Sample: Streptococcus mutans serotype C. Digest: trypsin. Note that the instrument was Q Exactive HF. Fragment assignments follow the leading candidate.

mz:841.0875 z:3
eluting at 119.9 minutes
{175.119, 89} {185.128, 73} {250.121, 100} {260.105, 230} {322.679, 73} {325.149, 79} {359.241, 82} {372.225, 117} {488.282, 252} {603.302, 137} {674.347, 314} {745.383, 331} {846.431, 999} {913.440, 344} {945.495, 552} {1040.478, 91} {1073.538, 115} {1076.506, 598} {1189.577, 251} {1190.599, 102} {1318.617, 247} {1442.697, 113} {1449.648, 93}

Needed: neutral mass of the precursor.
2520.241 Da, where the mass equals 3 times (m/z − 1.00728).

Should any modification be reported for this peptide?
No, none.

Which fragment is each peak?
175.119: y1; 185.128: internal-LA; 260.105: internal-QM; 359.241: y3; 488.282: y4; 603.302: y5; 674.347: y6; 745.383: y7; 846.431: y8; 913.440: b8; 945.495: y9; 1073.538: y10; 1076.506: b9; 1189.577: b10

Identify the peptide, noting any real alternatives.
FLASHELDYIQMQVTAADEALR (almost certain, 99%)